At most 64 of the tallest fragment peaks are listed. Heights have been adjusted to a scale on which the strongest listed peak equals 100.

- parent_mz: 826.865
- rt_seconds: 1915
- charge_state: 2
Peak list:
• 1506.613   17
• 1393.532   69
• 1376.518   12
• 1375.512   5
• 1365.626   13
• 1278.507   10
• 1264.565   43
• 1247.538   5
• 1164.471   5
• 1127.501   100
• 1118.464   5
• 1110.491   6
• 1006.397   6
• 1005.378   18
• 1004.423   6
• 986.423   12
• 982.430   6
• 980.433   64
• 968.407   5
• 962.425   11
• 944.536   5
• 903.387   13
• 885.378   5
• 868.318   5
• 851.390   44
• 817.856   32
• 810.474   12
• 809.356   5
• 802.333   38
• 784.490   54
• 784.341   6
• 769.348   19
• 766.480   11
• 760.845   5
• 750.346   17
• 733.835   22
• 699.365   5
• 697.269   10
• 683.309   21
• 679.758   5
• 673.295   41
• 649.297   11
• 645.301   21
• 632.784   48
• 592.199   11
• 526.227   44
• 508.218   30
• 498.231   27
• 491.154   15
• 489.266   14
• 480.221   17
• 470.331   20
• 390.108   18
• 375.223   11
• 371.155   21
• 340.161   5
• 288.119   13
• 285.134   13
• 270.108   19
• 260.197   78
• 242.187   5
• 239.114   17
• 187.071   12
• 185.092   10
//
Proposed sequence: DATTHFETTC[Carbamidomethyl]NDIK
Confidence: 0.99
Runners-up: none
Molecular formula: C68H105N19O27S
Theoretical neutral mass: 1651.7148 Da
Matched intensity: 82%
Backbone bonds with an ion: 13 of 13
Stretches of unproven order: none
Peak identities:
- y2, 260.20
- y3, 375.22
- y4, 489.27
- y5, 649.30
- y6, 750.35
- y7, 851.39
- y8, 980.43
- y9, 1127.50
- y10, 1264.57
- y10^2+, 632.78
- y11^2+, 683.31
- y12^2+, 733.84
- y13^2+, 769.35
- b2, 187.07
- b3, 288.12
- b5, 526.23
- b6, 673.30
- b7, 802.33
- b8, 903.39
- b9, 1004.42
- b10, 1164.47
- b11, 1278.51
- b12, 1393.53
- b12^2+, 697.27
- b13, 1506.61
- y2-H2O, 242.19
- y8-H2O, 962.43
- y10-NH3, 1247.54
- y13-NH3^2+, 760.85
- b3-H2O, 270.11
- b4-H2O, 371.16
- b5-H2O, 508.22
- b8-H2O, 885.38
- b9-H2O, 986.42
- b12-H2O, 1375.51
- b12-NH3, 1376.52
- a5, 498.23
- a6, 645.30
- prec-H2O^2+, 817.86
- int TH, 239.11
- int HF, 285.13
- int TTH, 340.16
- int C[Carbamidomethyl]ND, 390.11
- int TC[Carbamidomethyl]ND, 491.15

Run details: The biological source of the sample is Homo sapiens. The sample: run type: fraction series; material: cell lysate tryptic digest; method: 2D SCX-RP UHPLC-MS/MS, short gradients; fraction: SCX 20 mM salt step. Note that fragmentation was by HCD.